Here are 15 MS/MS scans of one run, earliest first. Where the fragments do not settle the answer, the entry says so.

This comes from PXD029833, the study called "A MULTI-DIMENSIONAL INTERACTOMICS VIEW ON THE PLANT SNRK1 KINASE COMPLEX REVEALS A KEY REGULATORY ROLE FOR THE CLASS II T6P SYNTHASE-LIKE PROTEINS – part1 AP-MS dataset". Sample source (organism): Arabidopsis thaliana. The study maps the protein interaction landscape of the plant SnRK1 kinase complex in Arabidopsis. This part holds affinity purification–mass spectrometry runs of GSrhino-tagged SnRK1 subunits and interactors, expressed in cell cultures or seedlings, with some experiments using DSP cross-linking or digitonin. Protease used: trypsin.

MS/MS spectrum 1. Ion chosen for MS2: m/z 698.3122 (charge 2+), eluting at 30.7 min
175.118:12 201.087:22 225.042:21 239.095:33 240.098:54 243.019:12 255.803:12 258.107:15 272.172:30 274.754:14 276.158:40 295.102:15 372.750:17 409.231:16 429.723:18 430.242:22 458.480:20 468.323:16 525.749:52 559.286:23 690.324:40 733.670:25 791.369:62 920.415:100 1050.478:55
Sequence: AEFQETMEGTPR
Confidence: 0.99
Other possibilities: none
Elemental formula: C58H90N16O22S | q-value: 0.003
Peak annotations:
175.118  y1
201.087  b2
240.098  QE-H2O internal
258.107  QE internal
272.172  y2
430.242  y4
559.286  y5
690.324  y6
791.369  y7
920.415  y8

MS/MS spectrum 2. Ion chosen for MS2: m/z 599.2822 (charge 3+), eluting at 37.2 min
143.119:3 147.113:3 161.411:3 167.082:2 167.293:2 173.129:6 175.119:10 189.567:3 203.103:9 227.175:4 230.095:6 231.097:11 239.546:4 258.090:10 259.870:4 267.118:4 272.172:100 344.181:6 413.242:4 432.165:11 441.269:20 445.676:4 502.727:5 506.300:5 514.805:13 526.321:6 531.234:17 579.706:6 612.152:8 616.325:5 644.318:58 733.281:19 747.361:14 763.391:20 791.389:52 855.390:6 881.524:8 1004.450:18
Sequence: RC[+57.0215]DVLFPC[+57.0215]SSSVDPR at M+1
Confidence: 0.99
Other possibilities: none
Elemental formula: C74H119N23O25S2 | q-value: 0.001
Peak annotations:
175.119  y1
230.095  PC[+57.0215]-CO internal
258.090  PC[+57.0215] internal
272.172  y2
432.165  b3
502.727  y9++
531.234  b4
616.325  a5
644.318  b5
747.361  y7
763.391  a6
791.389  b6
1004.450  y9

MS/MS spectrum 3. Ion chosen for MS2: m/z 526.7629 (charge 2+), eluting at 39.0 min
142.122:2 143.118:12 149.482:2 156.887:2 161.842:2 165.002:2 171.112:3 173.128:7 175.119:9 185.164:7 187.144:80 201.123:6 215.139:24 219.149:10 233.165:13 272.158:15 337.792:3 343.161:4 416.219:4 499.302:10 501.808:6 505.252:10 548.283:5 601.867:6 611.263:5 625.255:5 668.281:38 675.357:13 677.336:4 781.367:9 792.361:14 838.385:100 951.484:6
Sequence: none found

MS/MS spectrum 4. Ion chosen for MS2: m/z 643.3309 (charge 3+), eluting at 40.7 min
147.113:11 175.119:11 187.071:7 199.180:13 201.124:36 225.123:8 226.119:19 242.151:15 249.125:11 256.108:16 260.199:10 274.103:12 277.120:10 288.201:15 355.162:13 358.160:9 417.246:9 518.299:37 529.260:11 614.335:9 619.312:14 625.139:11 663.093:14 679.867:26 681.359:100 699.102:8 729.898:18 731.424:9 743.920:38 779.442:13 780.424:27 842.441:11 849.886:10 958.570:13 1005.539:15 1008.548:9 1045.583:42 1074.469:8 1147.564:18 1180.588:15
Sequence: DKFEVKGDDLVYTELR at M+1
Confidence: 0.99
Other possibilities: none
Elemental formula: C86H135N21O29 | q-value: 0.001
Peak annotations:
175.119  y1
226.119  b2-H2O
249.125  FE-CO internal
277.120  FE internal
288.201  y2
417.246  y3
518.299  y4
619.312  b5
681.359  y5
780.424  y6
842.441  y14++
1008.548  y8
1147.564  b10
1180.588  y10

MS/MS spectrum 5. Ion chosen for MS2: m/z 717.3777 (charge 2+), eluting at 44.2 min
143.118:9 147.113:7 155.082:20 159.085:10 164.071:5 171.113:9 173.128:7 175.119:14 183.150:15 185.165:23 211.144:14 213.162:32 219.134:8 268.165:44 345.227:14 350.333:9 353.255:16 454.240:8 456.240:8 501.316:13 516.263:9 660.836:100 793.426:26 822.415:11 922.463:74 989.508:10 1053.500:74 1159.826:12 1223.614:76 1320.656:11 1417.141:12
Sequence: LPGLMEYQ[+0.9840]GVGLR
Confidence: 0.98
Other possibilities: none
Elemental formula: C64H104N16O19S | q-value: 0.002
Peak annotations:
143.118  GL-CO internal
155.082  PG internal
171.113  GL internal
175.119  y1
183.150  a2
211.144  b2
268.165  b3
345.227  y3
501.316  y5
660.836  y12++
793.426  y7
922.463  y8
1053.500  y9
1223.614  y11
1320.656  y12

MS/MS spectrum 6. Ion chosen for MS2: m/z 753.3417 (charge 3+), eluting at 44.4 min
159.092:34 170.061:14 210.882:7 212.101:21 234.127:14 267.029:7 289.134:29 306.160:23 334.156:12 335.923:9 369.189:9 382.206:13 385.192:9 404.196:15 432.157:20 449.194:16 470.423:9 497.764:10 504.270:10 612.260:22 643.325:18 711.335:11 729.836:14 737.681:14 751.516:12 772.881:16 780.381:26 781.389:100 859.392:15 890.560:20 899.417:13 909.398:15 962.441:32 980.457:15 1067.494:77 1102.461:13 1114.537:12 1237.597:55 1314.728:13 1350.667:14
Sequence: WFDSC[+57.0215]PNLGISAEHGYFTR at M+1
Confidence: 0.90
Other possibilities: none
Elemental formula: C102H141N27O30S | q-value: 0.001
Peak annotations:
159.092  imm(W)
306.160  a2
334.156  b2
382.206  PNLG internal
643.325  y5
772.881  y14-NH3++
780.381  y6
781.389  y14++
909.398  b16-NH3++
962.441  y17++
980.457  y8
1067.494  y9
1237.597  y11
1350.667  y12

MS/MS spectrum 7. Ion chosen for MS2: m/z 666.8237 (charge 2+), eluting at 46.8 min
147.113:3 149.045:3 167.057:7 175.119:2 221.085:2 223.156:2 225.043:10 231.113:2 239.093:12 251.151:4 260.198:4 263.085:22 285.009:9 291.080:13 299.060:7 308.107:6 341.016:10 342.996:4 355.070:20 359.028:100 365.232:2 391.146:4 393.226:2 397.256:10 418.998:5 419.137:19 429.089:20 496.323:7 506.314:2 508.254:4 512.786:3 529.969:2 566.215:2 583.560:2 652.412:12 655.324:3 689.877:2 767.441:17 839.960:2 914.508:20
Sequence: C[+39.9949]FQFDGVVHIK
Confidence: 0.75
Other possibilities: something unlisted, probability 0.25
Peak annotations:
147.113  y1
260.198  y2
263.085  a2
291.080  b2
391.146  a3
393.226  GVVH internal
397.256  y3
419.137  b3
496.323  y4
512.786  y9-H2O++
652.412  y6
767.441  y7
914.508  y8

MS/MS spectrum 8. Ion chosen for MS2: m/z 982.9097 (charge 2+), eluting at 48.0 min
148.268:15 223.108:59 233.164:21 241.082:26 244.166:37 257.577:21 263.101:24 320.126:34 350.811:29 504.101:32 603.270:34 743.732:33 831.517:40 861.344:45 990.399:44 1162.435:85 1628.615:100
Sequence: KEESEEEEGDFGFDLFG at M+1
Confidence: 0.90
Other possibilities: none
Elemental formula: C86H118N18O35 | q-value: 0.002
Peak annotations:
223.108  y2
263.101  DF internal
320.126  GDF internal
603.270  b5
861.344  b7
990.399  b8
1162.435  b10
1628.615  b14

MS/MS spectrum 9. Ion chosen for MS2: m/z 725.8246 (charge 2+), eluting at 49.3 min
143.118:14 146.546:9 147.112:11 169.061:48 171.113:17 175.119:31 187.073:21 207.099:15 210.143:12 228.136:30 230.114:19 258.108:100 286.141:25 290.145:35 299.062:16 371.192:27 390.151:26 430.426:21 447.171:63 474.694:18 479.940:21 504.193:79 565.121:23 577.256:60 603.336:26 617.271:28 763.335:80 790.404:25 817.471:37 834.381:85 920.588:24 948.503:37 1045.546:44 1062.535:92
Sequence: C[+39.9949]FVGGLAWATDDR
Confidence: 0.70
Other possibilities: something unlisted, probability 0.30
Peak annotations:
175.119  y1
228.136  GGL internal
290.145  y2
390.151  b3
447.171  b4
504.193  b5
577.256  y5
617.271  b6
763.335  y6
834.381  y7

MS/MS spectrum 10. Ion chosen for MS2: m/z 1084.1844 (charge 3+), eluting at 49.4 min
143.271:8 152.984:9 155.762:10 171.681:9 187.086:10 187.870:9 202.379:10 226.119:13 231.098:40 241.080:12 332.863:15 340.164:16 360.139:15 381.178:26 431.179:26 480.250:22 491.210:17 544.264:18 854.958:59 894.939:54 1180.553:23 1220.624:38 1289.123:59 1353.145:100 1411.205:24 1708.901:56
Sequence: TEEALEFAQEELAPRGEENQAFLEELEK at M+1
Confidence: 0.90
Other possibilities: none
Elemental formula: C141H217N35O53 | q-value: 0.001
Peak annotations:
231.098  b2
360.139  b3
431.179  b4
544.264  b5
894.939  y15++
1220.624  y10
1289.123  y22++

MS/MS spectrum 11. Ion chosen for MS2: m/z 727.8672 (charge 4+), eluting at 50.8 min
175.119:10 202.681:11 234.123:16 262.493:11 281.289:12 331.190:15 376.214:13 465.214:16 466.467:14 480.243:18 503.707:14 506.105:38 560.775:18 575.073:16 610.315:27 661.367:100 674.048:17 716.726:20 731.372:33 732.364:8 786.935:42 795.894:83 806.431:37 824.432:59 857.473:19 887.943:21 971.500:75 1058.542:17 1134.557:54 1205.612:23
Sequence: HAQQKEPMIGVNQELAYFYPELFR
Confidence: 0.90
Other possibilities: none
Elemental formula: C134H198N34O37S | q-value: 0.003 | Protein match: Alpha-S1-casein (CSN1S1, P02662) | Organism: Bos taurus
Peak annotations:
175.119  y1
331.190  y5++
465.214  b4
560.775  b10++
610.315  b11++
661.367  y5
731.372  b13++
795.894  b14++
806.431  y6-H2O
824.432  y6
887.943  b16++
971.500  y7
1134.557  y8
1205.612  y9

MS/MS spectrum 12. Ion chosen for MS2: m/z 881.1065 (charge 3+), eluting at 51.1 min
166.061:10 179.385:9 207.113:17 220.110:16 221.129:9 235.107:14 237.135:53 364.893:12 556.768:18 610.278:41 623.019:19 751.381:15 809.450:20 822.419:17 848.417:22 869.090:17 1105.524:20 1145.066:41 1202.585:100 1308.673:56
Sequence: VHNEMETQIHLIEQEAYSSILR at M+1
Confidence: 0.60
Other possibilities: something unlisted, probability 0.40
Peak annotations:
207.113  AY-CO internal
235.107  AY internal
237.135  b2
610.278  b10++
809.450  y7
1202.585  y20++
1308.673  y11

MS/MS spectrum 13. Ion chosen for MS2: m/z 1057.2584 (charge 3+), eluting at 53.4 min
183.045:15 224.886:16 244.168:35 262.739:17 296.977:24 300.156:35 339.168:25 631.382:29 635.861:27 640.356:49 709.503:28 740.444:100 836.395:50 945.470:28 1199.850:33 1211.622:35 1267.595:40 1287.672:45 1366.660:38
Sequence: RIGVNSIPAIEEVNIFKDDVVIQFINPK at M+2
Confidence: 0.60
Other possibilities: something unlisted, probability 0.40
Peak annotations:
244.168  y2
640.356  b12++
740.444  b7
1287.672  y11

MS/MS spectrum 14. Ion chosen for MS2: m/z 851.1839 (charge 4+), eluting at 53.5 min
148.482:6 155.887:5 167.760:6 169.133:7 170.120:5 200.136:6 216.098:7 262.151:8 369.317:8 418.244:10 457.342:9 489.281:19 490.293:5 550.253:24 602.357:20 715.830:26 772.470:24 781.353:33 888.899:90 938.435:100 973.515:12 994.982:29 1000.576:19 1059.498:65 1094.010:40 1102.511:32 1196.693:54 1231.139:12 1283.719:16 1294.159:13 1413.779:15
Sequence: RGQGSDDRVDVSSAMSQVLESPVLDGLLAGVSR at M+1
Confidence: 0.90
Other possibilities: none
Elemental formula: C140H238N44O52S | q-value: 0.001
Peak annotations:
216.098  SQ internal
262.151  y2
418.244  y4
489.281  y5
550.253  b16+++
602.357  y6
715.830  b14++
772.470  y8
781.353  b15++
888.899  b17++
938.435  b18++
994.982  b19++
1000.576  y10
1059.498  b20++
1094.010  b21-H2O++
1196.693  y12
1283.719  y13

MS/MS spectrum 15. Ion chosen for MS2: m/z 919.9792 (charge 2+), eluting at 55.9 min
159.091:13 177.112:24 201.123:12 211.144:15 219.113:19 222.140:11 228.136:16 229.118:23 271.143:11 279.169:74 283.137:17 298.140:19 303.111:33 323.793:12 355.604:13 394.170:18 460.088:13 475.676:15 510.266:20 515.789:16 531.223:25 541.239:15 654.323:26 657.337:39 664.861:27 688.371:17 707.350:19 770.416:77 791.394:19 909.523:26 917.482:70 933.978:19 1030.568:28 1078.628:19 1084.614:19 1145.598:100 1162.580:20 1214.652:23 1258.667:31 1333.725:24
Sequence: VQGPQFLFLDLC[+57.0215]AAFL
Confidence: 0.99
Other possibilities: none
Elemental formula: C88H131N19O22S | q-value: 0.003
Peak annotations:
201.123  LD-CO internal
219.113  AF internal
228.136  b2
229.118  LD internal
279.169  y2
283.137  QGP internal
303.111  C[+57.0215]AA internal
510.266  b5
657.337  b6
770.416  b7
917.482  b8
1030.568  b9
1145.598  b10
1258.667  b11